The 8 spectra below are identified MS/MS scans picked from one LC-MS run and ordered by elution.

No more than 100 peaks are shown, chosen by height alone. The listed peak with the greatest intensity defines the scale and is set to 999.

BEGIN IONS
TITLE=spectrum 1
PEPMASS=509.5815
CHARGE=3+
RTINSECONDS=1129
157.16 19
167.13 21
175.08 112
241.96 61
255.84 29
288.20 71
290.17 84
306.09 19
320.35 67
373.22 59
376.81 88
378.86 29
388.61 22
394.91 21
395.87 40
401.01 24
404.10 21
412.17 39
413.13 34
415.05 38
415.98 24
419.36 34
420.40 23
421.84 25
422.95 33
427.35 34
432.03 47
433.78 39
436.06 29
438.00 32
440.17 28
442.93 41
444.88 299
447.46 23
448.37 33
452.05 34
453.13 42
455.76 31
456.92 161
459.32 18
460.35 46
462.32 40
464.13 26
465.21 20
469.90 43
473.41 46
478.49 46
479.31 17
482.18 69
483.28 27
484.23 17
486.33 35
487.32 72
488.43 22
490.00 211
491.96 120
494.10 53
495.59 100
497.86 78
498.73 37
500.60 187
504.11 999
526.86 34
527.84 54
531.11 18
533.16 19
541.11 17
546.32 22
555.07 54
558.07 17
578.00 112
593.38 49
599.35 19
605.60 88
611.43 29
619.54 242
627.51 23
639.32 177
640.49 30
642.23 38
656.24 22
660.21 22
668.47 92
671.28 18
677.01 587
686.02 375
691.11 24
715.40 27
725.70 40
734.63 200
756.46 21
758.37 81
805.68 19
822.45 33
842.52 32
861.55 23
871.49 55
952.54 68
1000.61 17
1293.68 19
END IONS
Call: RSEHELAEREDR
Probability: 0.99
Fragment ions: {"175.08": "y1", "290.17": "y2", "373.22": "b3", "376.81": "b6++", "419.36": "y3", "444.88": "y7++", "500.60": "y8-H2O++ or y8-NH3++", "578.00": "y9++", "619.54": "b10++", "639.32": "b5", "640.49": "b5 iso1", "677.01": "b11++", "686.02": "y11++", "758.37": "y6-NH3", "952.54": "b8"}

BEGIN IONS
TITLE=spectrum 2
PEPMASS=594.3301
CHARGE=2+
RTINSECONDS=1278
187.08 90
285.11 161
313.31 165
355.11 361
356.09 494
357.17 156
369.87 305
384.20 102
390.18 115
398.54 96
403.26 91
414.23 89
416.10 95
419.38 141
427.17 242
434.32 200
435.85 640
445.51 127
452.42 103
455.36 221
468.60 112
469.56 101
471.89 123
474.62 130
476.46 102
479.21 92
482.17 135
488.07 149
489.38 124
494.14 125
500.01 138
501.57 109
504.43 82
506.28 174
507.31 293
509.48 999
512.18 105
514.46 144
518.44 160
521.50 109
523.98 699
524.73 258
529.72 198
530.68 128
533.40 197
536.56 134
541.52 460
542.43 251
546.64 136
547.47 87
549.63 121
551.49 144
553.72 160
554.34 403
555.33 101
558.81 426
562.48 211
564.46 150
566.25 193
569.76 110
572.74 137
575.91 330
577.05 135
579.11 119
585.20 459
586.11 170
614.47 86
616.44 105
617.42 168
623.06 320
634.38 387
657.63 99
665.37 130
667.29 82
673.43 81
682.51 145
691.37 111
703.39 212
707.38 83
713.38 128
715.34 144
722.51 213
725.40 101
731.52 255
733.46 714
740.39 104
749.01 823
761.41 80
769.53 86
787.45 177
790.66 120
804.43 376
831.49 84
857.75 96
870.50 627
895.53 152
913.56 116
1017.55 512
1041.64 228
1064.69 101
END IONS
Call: AVFHVQSSGKK
Probability: 0.99
Fragment ions: {"419.38": "y4", "435.85": "y8++", "455.36": "b4", "506.28": "y5", "509.48": "y9++", "554.34": "b5", "555.33": "b5 iso1", "558.81": "y10++", "585.20": "parent-H2O++", "634.38": "y6", "665.37": "b6-NH3", "733.46": "y7", "870.50": "y8", "913.56": "b9", "1017.55": "y9", "1041.64": "b10"}

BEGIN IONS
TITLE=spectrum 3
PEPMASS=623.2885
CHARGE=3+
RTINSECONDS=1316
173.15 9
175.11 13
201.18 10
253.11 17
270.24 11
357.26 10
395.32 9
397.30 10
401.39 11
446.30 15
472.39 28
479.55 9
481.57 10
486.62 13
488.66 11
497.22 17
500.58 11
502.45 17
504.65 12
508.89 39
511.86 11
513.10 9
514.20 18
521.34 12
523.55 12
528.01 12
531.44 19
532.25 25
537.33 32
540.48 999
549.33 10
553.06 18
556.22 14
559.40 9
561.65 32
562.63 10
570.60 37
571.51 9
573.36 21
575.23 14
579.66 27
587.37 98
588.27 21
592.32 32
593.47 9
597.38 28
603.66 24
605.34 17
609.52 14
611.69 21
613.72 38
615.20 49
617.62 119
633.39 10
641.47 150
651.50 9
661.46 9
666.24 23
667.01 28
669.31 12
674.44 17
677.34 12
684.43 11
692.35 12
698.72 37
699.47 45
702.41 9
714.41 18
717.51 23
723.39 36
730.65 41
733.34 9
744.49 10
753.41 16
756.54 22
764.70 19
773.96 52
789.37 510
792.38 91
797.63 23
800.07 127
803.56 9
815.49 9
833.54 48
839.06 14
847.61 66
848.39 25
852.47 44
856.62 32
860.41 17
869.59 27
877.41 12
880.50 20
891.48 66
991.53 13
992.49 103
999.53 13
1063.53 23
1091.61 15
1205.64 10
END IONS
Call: LRSDDSDAREGEQSFR
Probability: 0.99
Fragment ions: {"472.39": "b4", "508.89": "b9++", "537.33": "y4", "540.48": "y9++", "573.36": "b10++", "587.37": "b5", "588.27": "b5 iso1", "617.62": "parent-H2O+++", "641.47": "y11++", "723.39": "y6", "756.54": "y13++", "773.96": "b14++", "789.37": "b7", "800.07": "y14++", "847.61": "b15++", "852.47": "y7"}

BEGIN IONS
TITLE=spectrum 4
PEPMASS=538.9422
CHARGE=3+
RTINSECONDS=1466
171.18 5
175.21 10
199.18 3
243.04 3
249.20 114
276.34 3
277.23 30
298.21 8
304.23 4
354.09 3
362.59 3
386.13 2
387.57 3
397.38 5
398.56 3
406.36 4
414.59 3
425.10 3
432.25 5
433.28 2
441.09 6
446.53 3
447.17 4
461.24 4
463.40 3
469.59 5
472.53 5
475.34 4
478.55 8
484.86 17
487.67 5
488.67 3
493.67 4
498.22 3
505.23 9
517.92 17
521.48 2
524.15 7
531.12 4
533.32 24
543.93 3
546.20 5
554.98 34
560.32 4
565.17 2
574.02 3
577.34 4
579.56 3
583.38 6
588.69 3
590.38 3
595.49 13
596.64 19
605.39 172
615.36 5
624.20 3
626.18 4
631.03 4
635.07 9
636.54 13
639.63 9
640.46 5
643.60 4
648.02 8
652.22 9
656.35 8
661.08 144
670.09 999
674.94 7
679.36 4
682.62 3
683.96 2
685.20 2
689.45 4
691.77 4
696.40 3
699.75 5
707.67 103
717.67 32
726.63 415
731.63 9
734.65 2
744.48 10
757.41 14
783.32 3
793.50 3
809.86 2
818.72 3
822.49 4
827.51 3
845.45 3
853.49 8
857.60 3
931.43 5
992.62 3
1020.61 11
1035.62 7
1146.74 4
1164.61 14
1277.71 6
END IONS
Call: YLETVREEYKER
Probability: 0.99
Fragment ions: {"249.20": "a2", "277.23": "b2", "533.32": "parent-H2O+++", "554.98": "y8++", "605.39": "y9++", "661.08": "y10-H2O++", "670.09": "y10++", "707.67": "y5-NH3", "717.67": "y11-H2O++", "726.63": "y11++"}

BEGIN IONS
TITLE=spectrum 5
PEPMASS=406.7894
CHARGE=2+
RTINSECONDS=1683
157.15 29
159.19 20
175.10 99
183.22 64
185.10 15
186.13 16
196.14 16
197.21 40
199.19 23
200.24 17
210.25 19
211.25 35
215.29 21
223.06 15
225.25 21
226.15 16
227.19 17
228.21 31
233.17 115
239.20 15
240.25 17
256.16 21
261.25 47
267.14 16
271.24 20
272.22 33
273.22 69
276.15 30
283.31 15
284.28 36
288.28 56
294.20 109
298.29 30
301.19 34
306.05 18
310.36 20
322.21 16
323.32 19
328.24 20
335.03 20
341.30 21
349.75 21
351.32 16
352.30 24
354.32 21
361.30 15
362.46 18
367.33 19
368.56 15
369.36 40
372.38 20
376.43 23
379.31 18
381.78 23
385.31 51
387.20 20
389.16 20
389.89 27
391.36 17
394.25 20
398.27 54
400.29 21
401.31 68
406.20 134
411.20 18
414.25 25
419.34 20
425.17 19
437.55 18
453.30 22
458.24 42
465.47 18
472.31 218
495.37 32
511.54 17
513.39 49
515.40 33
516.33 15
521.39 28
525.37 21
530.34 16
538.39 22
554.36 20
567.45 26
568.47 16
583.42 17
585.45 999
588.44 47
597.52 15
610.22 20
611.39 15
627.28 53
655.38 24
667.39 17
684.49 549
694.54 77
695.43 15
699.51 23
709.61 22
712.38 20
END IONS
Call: KVLAILR
Probability: 0.99
Fragment ions: {"157.15": "y1-H2O", "175.10": "y1", "211.25": "b2-NH3", "228.21": "b2", "288.28": "y2", "341.30": "b3", "401.31": "y3", "472.31": "y4", "525.37": "b5", "585.45": "y5", "684.49": "y6"}

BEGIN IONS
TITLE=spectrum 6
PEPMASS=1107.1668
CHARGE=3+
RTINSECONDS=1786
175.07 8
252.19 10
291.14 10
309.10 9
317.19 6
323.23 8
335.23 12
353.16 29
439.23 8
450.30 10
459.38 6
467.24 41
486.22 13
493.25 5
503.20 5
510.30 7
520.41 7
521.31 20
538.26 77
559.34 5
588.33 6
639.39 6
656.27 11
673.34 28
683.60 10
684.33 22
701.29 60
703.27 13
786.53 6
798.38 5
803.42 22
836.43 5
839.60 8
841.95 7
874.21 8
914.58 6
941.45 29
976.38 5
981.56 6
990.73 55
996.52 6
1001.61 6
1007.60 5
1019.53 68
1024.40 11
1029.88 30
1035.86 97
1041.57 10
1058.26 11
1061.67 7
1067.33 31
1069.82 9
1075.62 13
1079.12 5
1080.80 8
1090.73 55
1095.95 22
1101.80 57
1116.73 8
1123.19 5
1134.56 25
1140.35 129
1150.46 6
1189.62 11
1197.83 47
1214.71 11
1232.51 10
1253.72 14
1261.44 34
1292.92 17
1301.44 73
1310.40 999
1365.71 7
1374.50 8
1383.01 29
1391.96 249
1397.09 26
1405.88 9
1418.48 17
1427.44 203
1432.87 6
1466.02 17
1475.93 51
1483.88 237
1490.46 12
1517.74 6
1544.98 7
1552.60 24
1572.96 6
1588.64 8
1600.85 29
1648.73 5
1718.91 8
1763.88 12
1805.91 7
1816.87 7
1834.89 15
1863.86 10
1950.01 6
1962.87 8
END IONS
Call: NTHNAYPQDVAEVGFAAERDDSENTNVAER
Probability: 0.99
Fragment ions: {"353.16": "b3", "467.24": "b4", "538.26": "b5", "673.34": "a6", "684.33": "b6-NH3", "701.29": "b6", "803.42": "y7", "990.73": "y18++", "1019.53": "y9", "1035.86": "b19++ or y28+++", "1090.73": "y20++", "1134.56": "y10", "1140.35": "y21++", "1197.83": "y22++", "1261.44": "y23++", "1310.40": "y24++", "1391.96": "y25++", "1427.44": "y26++", "1483.88": "y27++", "1552.60": "y28++"}

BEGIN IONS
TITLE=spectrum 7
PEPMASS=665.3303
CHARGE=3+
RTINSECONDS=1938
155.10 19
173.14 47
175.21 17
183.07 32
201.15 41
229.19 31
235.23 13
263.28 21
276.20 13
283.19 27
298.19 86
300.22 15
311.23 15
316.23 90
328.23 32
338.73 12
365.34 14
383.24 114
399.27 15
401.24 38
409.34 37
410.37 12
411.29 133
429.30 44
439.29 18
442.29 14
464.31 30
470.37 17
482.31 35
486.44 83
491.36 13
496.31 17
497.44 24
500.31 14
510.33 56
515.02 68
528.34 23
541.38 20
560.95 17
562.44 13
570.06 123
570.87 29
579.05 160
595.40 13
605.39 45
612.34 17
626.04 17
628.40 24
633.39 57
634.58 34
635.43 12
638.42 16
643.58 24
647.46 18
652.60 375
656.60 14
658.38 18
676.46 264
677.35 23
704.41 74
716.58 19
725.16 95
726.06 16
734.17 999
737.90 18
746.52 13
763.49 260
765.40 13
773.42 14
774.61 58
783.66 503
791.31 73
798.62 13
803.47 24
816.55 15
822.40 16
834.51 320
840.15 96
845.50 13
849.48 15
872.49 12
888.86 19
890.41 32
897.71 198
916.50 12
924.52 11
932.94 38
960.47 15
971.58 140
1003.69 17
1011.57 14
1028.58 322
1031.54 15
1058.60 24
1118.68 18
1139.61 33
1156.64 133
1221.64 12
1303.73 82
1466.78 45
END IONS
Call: EADLVYFQGHASPGIYAR
Probability: 0.99
Fragment ions: {"173.14": "a2", "183.07": "b2-H2O", "201.15": "b2", "229.19": "y2-NH3", "298.19": "b3-H2O", "316.23": "b3", "401.24": "a4", "409.34": "y3", "410.37": "y3 iso1", "411.29": "b4-H2O", "429.30": "b4", "486.44": "y9++", "510.33": "b5-H2O", "515.02": "y10++", "528.34": "b5", "570.06": "y11-H2O++", "579.05": "y11++", "643.58": "y12-H2O++", "652.60": "y12++", "676.46": "y6", "677.35": "y6 iso1", "725.16": "y13-H2O++", "734.17": "y13++", "763.49": "y7", "774.61": "y14-H2O++", "783.66": "y14++", "834.51": "y8", "840.15": "y15++", "897.71": "y16++", "932.94": "y17++", "971.58": "y9", "1028.58": "y10", "1139.61": "y11-NH3", "1156.64": "y11", "1303.73": "y12", "1466.78": "y13"}

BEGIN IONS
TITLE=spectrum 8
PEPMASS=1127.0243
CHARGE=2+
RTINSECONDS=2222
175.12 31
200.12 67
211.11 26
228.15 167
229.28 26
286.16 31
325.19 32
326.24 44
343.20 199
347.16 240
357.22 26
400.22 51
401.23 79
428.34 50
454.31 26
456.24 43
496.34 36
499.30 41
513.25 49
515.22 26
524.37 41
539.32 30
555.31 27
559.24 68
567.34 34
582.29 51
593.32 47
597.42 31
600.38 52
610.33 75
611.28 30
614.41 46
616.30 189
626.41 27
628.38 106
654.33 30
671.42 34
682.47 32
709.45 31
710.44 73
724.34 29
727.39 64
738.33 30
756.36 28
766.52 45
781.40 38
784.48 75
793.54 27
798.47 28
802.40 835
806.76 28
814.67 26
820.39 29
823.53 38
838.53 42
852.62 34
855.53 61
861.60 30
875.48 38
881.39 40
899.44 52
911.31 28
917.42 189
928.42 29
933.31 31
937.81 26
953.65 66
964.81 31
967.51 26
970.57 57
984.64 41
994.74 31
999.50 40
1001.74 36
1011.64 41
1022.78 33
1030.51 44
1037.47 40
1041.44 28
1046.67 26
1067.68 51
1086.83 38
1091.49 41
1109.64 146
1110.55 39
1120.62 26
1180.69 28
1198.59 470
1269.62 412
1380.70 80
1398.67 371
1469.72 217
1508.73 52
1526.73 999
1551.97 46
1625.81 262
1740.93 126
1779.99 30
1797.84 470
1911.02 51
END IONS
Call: NLDIGDVGAEAAPIDWGPDGDR
Probability: 0.99
Fragment ions: {"175.12": "y1", "200.12": "a2", "211.11": "b2-NH3", "228.15": "b2", "325.19": "b3-H2O", "326.24": "b3-NH3", "343.20": "b3", "347.16": "y3", "428.34": "a4", "456.24": "b4", "496.34": "b5-NH3", "513.25": "b5", "559.24": "y5", "600.38": "a6", "610.33": "b6-H2O", "616.30": "y6", "628.38": "b6", "709.45": "b7-H2O", "710.44": "b7-NH3", "727.39": "b7", "756.36": "a8", "766.52": "b8-H2O", "784.48": "b8", "802.40": "y7", "838.53": "b9-NH3", "855.53": "b9", "917.42": "y8", "967.51": "b10-NH3", "984.64": "b10", "1030.51": "y9", "1037.47": "b11-H2O", "1109.64": "b12-NH3 or y10-H2O", "1198.59": "y11", "1269.62": "y12", "1380.70": "y13-H2O", "1398.67": "y13", "1469.72": "y14", "1508.73": "y15-H2O", "1526.73": "y15", "1625.81": "y16", "1740.93": "y17", "1797.84": "y18", "1911.02": "y19"}

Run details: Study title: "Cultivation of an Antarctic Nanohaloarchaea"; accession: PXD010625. The study cultivates the Antarctic nanohaloarchaeon Candidatus Nanohaloarchaeum antarcticus and shows it depends on the haloarchaeal host Halorubrum lacusprofundi. Proteomics of an enrichment co-culture rich in the nanohaloarchaeon assessed its metabolic pathways and the very large SPEARE protein. Protein from one culture was separated by gel electrophoresis into molecular-weight slices, and each slice was analysed. Experimental condition: run type: fraction series; organism: Candidatus Nanohaloarchaeum antarcticus with Halorubrum lacusprofundi (enrichment co-culture); material: cells (whole cell protein extract); extract: SDS-PAGE gel slice, in-gel trypsin digest; fraction: gel slice 95-175 kDa. The digest was prepared with trypsin. The measurements were made on Orbitrap Fusion Lumos. Low-resolution MS/MS; allow 0.5 m/z on fragment masses.